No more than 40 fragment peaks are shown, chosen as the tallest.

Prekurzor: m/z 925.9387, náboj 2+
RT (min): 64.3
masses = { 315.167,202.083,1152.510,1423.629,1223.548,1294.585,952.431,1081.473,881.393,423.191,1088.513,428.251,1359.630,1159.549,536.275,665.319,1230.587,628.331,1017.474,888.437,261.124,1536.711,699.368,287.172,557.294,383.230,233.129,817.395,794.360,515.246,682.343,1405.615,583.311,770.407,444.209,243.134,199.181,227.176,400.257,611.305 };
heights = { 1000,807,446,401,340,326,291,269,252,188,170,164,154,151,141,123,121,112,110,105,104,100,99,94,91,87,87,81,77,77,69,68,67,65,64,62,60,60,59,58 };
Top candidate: SNLIEAAAEASEELM(ox)EK
Certainty: very high
Modified residues: oxidation on M15 | Elemental formula: C76H127N19O32S | Error: +0.7 ppm | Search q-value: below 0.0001 | Protein match: Elongation factor G (fusA, Q7N9B2) | Position in protein: 220-236 | Neutral mass: 1849.863 Da
Fragment assignments: 315.167 = b3 | 202.083 = b2 | 1152.510 = y10 | 1423.629 = y13 | 1223.548 = y11 | 1294.585 = y12 | 952.431 = y8 | 1081.473 = y9 | 881.393 = y7 | 423.191 = y3 | 1088.513 = y10-CH4SO | 428.251 = b4 | 1359.630 = y13-CH4SO | 1159.549 = y11-CH4SO | 536.275 = y4 | 665.319 = y5 | 1230.587 = y12-CH4SO | 628.331 = b6 | 1017.474 = y9-CH4SO | 888.437 = y8-CH4SO | 261.124 = int(LM(ox)) | 1536.711 = y14 | 699.368 = b7 | 287.172 = a3 | 557.294 = b5 | 233.129 = int(LM(ox)-CO) | 817.395 = y7-CH4SO | 794.360 = y6 | 682.343 = b7-NH3 | 1405.615 = y13-H2O | 770.407 = b8 | 243.134 = int(IE) | 199.181 = int(LI-CO) | 227.176 = int(LI) | 400.257 = a4 | 611.305 = b6-NH3

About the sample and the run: This one is from Photorhabdus laumondii. Cell pellets lysed in deoxycholate buffer, reduced with TCEP, alkylated with chloroacetamide, trypsin digested, desalted on C18 spin columns; nanoLC C18 30 min gradient on Q Exactive Plus, label-free quantification. Digestion: trypsin.